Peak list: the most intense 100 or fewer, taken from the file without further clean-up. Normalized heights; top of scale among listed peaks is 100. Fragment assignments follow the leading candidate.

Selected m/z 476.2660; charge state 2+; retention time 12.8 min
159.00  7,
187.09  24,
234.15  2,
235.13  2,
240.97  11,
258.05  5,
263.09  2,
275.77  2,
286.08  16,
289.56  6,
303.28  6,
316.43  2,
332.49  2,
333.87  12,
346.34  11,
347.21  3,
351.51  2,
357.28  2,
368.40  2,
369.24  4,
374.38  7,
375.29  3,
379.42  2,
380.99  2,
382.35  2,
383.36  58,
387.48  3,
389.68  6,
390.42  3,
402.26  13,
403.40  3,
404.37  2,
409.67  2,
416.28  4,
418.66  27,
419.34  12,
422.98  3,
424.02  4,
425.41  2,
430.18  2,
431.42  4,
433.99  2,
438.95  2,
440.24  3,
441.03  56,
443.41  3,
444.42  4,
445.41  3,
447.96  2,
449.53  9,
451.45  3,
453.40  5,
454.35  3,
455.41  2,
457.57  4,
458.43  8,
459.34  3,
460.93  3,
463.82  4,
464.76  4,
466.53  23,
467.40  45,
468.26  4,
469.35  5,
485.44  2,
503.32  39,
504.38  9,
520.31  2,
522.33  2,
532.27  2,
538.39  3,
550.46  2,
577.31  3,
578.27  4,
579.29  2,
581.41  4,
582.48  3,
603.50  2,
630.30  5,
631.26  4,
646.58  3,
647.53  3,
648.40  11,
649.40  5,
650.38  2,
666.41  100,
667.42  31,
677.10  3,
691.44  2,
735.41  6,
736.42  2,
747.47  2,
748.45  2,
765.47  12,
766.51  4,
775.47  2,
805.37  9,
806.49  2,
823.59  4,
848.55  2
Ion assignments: 159.00 = a(2), 187.09 = b(2), 258.05 = a(3), 286.08 = b(3), 303.28 = y(2), 333.87 = y(5)^2+, 383.36 = y(6)^2+, 402.26 = y(3), 403.40 = y(3) iso1, 418.66 = y(7)^2+, 467.40 = precursor-H2O^2+, 503.32 = y(4), 504.38 = y(4) iso1, 532.27 = b(5)-H2O, 648.40 = y(5)-H2O, 666.41 = y(5), 667.42 = y(5) iso1, 765.47 = y(6), 766.51 = y(6) iso1, 805.37 = b(7), 806.49 = b(7) iso1
Leading candidate: DAVYTVRK (0.99)
Elemental formula: C42H70N12O13; Calculated monoisotopic mass: 950.5185 Da; Matched intensity: 56%; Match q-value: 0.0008; Residues whose order the peaks leave open: none

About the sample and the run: Sample source (organism): Bacillus subtilis subsp. subtilis str. 168. Experimental condition: strain: 168 trp+; material: cells (intracellular proteins); extract: Lys-C digest; method: LTQ Orbitrap Elite, CID. Precursors were fragmented using CID. Low-resolution MS/MS; allow 0.5 m/z on fragment masses.